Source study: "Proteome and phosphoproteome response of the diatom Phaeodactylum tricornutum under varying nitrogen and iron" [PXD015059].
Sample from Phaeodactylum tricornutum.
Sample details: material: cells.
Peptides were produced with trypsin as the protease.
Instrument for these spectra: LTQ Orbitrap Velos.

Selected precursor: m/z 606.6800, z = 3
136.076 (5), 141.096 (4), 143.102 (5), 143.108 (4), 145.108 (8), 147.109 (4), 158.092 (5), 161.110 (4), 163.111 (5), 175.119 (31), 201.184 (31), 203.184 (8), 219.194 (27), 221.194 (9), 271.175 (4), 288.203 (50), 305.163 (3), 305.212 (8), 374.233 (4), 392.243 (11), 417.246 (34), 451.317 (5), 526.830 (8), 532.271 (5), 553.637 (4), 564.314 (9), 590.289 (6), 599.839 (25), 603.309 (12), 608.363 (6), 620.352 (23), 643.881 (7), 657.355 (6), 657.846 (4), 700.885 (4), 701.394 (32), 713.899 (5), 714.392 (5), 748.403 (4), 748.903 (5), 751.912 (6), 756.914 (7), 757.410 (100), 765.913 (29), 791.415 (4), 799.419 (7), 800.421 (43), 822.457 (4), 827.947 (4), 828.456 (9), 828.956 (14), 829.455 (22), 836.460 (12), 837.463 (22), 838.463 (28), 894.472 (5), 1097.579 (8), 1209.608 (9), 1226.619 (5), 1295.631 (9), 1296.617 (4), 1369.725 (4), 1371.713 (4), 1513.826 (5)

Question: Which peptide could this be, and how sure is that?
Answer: [iTRAQ8plex]-SLDK[iTRAQ8plex]YADELR - confident

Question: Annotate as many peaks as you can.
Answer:
* 136.076 = imm Y
* 158.092 = y1-NH3
* 175.119 = y1
* 271.175 = y2-NH3
* 288.203 = y2
* 305.212 = whole tag
* 392.243 = b1
* 417.246 = y3
* 526.830 = b4++
* 532.271 = y4
* 599.839 = y7++
* 603.309 = y5
* 608.363 = b5++
* 620.352 = b3
* 643.881 = b6++
* 657.355 = y8++
* 701.394 = b7++
* 713.899 = y9++
* 756.914 = b8-H2O++
* 757.410 = b8-NH3++
* 765.913 = b8++
* 822.457 = b9++

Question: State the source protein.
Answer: fructose-bisphosphate aldolase (PTTT1_LOCUS32960, A0A8J9X6Q1), residues 45 to 54.

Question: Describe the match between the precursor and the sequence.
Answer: Referenced to the computed m/z of 606.6788, the error is +2.1 ppm.

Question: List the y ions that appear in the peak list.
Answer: y1, y2, y3, y4, y5, y7, y8 and y9.

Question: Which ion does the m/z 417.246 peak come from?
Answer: At m/z 417.246 the ion is y3, which denotes the last 3 residues (ELR), charge 1+.